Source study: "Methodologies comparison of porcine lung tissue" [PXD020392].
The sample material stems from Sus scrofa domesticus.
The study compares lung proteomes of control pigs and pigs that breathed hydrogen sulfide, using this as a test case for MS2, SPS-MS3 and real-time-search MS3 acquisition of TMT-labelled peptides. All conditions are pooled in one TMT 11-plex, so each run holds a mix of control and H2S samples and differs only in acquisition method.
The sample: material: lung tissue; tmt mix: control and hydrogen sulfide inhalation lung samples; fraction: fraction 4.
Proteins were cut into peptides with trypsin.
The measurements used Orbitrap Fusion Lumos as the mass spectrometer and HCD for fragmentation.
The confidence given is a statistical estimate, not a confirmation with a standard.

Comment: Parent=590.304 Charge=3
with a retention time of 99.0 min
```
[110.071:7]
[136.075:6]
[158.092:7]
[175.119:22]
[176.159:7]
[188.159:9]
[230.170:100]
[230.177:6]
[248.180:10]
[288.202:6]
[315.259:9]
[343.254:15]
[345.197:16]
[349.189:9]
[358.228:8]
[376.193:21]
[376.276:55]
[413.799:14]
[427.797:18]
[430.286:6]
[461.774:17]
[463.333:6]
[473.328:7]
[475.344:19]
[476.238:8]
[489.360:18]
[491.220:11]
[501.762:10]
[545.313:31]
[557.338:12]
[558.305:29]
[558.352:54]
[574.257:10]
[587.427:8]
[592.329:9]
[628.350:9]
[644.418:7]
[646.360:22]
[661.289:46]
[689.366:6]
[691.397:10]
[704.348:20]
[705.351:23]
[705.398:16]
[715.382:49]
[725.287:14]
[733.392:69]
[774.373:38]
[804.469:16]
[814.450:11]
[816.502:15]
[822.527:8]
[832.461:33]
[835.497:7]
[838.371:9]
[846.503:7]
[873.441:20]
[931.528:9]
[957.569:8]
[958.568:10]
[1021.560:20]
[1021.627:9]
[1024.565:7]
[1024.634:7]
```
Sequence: (tmt)-ISDTSVVLSM(ox)DNSR, probability 99%
Chemical formula: C69[13C]4H126N19[15N]O28S
Monoisotopic mass: 1767.8876 Da
Matched intensity: 53%
Peptide ends: one end was not made by the enzyme
Stretches of unproven order: S9-M10, N12-S13
Annotated peaks:
y(1)-NH3	158.092
y(1)	175.119
cleaved tag	230.170
a(1)	315.259
b(1)	343.254
y(3)	376.193
b(2)	430.286
y(4)	491.220
b(3)	545.313
y(5)-CH4SO	574.257
b(4)-H2O	628.350
b(4)	646.360
y(6)-CH4SO	661.289
a(5)	705.398
b(5)-H2O	715.382
y(6)	725.287
b(5)	733.392
y(7)-CH4SO	774.373
a(6)	804.469
b(6)-H2O	814.450
b(6)	832.461
y(7)	838.371
y(8)-CH4SO	873.441
b(7)	931.528